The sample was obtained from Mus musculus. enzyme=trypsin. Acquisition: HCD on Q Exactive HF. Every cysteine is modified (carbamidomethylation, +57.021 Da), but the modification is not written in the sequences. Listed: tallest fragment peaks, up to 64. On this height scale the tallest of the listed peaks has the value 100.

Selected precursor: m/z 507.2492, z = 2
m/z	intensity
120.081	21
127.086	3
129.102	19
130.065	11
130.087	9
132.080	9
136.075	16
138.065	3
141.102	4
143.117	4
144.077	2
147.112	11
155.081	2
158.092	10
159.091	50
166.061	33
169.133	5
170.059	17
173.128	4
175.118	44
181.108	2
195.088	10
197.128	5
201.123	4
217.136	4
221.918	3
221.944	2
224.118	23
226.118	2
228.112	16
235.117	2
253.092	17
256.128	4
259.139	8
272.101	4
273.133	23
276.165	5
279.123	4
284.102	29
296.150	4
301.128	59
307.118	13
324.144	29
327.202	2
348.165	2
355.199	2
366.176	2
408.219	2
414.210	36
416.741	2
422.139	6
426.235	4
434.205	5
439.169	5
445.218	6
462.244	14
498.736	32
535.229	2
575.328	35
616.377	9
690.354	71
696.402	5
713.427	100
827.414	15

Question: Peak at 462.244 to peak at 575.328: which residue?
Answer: The observed gap, 113.084, agrees with the residue mass of leucine or isoleucine (L/I), 113.084.

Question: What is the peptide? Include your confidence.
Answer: WHDIWTR
Confidence in the match: near certain
Runners-up: none in contention

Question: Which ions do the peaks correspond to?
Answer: 175.12 y1 +R | 276.17 y2 +T | 462.24 y3 +W | 575.33 y4 +I | 690.35 y5 +D | 827.41 y6 +H | 414.21 y6++ | 324.14 b2 +WH | 439.17 b3 +D | 158.09 y1-NH3 | 259.14 y2-NH3 | 445.22 y3-NH3 | 296.15 a2 | 498.74 p-NH3++ | 253.09 int(HD) | 366.18 int(HDI) | 159.09 imm. W

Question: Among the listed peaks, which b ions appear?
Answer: b2 and b3.

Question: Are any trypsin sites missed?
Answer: Count: 0.

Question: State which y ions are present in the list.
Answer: y1, y2, y3, y4, y5 and y6.